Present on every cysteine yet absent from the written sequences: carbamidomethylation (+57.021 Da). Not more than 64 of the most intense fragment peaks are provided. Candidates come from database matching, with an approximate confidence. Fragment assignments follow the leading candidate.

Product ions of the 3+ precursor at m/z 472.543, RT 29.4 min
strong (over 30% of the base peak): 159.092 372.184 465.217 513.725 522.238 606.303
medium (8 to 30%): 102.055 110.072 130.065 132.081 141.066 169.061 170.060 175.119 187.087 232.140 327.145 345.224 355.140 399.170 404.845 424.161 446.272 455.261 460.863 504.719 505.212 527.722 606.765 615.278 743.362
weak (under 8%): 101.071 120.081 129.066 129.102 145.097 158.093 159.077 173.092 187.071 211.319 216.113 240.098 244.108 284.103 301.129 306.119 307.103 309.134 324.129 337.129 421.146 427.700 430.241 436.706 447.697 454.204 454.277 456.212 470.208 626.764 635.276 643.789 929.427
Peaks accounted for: immonium W at 159.092, y8++ at 465.217, y9-NH3++ at 513.725, y9++ at 522.238, y6++ at 372.184, y5+ at 606.303, immonium H at 110.072, b2-H2O+ at 169.061, y4+ at 446.272, y1+ at 175.119, y2+ at 232.140, y6+ at 743.362, y10-NH3++ at 606.765, b3-H2O+ at 355.140, a1+ at 102.055, y3+ at 345.224, y10++ at 615.278, y7-H2O++ at 427.700, internal-WN at 301.129, y11++ at 643.789, a2+ at 159.077, internal-GW at 244.108, internal-GW-CO at 216.113, y7++ at 436.706, internal-GEH-H2O at 306.119, internal-GEH at 324.129, y8-H2O++ at 456.212, b2+ at 187.071, y11-NH3++ at 635.276, y8+ at 929.427, y1-NH3+ at 158.093
Possible sequences: {"EGWNGEHCTIGR": 0.99}
Mods: only the fixed ones | Chemical formula: C58H86N20O20S | Theoretical neutral mass: 1414.6048 Da | Share of listed intensity explained: 68% | Precursor neutral mass: 1414.607 Da | Residues the ladder does not order: none

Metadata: Source organism: Homo sapiens. The sample: strain: U2OS; material: cells; method: Q Exactive HF. The proteins were cleaved with trypsin. Fragmentation used: HCD.